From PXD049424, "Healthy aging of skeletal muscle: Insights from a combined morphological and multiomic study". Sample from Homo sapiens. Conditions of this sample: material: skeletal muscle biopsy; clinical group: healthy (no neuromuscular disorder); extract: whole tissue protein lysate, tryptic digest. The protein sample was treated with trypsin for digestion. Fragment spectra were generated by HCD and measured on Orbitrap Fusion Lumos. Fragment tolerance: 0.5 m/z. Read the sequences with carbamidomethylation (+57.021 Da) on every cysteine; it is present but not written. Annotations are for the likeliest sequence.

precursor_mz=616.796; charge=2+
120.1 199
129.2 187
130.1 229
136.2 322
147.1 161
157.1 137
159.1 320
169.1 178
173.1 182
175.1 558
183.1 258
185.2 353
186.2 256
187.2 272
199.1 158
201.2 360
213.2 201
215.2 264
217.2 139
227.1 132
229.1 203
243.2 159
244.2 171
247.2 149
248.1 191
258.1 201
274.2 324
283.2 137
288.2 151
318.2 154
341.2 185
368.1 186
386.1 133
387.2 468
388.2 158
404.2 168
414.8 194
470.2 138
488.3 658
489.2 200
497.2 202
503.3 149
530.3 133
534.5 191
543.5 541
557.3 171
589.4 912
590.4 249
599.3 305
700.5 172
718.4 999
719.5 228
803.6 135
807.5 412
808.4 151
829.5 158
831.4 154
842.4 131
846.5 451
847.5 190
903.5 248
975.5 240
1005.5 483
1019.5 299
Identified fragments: y1 +R 175.1; y2 +V 274.2; y3 +L 387.2; y4 +T 488.3; y5 +T 589.4; y6 +E 718.4; y7 +Q 846.5; y8 +G 903.5; b1 +[Formyl]-W 215.2; y1-H2O 157.1; y6-H2O 700.5; y7-NH3 829.5; b4-H2O 497.2; a1 187.2; imm W 159.1; y3+i 388.2; y4+i 489.2; y5+i 590.4; y6+i 719.5; y7+i 847.5
Sequences that fit:
1) [Formyl]-WDGQETTLVR [fairly high]
Modified residues: formylation on the N-terminus; Molecular formula: C53H81N15O19; Calculated monoisotopic mass: 1231.5833 Da; Explained intensity: 43%; Backbone bonds with an ion: 9 of 9; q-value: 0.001; From protein: Fatty acid-binding protein, heart (FABP3, P05413); Neutral mass: 1231.577 Da; Residues the ladder does not order: none